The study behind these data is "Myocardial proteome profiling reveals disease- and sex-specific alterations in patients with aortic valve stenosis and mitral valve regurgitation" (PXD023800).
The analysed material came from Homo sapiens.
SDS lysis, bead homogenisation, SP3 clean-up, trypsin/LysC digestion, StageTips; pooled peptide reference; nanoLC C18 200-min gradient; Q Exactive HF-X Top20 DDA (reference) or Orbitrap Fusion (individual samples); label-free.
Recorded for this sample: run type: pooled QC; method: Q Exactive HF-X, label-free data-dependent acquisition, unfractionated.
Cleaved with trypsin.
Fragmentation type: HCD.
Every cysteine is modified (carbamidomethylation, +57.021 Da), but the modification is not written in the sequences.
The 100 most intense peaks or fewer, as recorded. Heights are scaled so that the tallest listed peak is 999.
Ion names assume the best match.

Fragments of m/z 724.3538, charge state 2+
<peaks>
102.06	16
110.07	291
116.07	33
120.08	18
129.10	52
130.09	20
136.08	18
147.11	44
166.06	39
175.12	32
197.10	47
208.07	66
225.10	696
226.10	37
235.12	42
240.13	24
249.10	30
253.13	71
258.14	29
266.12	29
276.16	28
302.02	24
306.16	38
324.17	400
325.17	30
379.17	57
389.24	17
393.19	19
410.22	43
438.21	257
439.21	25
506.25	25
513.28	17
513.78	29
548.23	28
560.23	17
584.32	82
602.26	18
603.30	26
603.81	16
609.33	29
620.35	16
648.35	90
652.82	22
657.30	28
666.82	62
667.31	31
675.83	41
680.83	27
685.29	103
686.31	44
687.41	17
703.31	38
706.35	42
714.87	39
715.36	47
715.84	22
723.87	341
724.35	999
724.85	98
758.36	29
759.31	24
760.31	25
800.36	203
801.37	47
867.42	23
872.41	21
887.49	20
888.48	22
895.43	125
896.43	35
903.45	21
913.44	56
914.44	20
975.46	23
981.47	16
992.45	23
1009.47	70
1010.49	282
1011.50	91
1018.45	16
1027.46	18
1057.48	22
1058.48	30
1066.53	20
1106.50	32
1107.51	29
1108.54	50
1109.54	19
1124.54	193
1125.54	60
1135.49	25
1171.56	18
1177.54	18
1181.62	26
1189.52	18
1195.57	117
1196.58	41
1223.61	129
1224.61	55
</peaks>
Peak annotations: 116.07 -> y1 +P, 253.13 -> y2 +H, 602.26 -> y5 +GYE, 703.31 -> y6 +T, 800.36 -> y7 +P, 913.44 -> y8 +L, 1010.49 -> y9 +P, 1124.54 -> y10 +N, 1223.61 -> y11 +V, 680.83 -> y12(2+) +H, 225.10 -> b2 +SH, 324.17 -> b3 +V, 438.21 -> b4 +N, 648.35 -> b6 +PL, 1066.53 -> b10, 1195.57 -> b11 +E, 666.82 -> b12(2+) +H, 235.12 -> y2-H2O, 685.29 -> y6-H2O, 895.43 -> y8-H2O, 603.30 -> y11-H2O(2+), 306.16 -> b3-H2O, 197.10 -> a2, 410.22 -> a4, 620.35 -> a6, 715.84 -> precursor-NH3(2+), 724.35 -> precursor(2+), 548.23 -> internal PTGYE, 102.06 -> Imm-E, 110.07 -> Imm-H, 136.08 -> Imm-Y, 226.10 -> b2 iso1, 325.17 -> b3 iso1, 439.21 -> b4 iso1, 724.85 -> precursor(2+) iso1, 801.37 -> y7 iso1, 896.43 -> y8-H2O iso1, 914.44 -> y8 iso1, 1011.50 -> y9 iso1, 1125.54 -> y10 iso1, 1196.58 -> b11 iso1, 1224.61 -> y11 iso1
Assignment: SHVNPLPTGYEHP, near certain, 99%
Formula: C65H94N18O20
Calculated monoisotopic mass: 1446.6892 Da
Precursor mass error: +2.7 ppm
Share of listed intensity explained: 71%
Bonds covered: 11 of 12
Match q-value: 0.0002
Protein: Cytochrome c oxidase subunit 6A2, mitochondrial (COX6A2, Q02221)
Peptide ends: one end was not made by the enzyme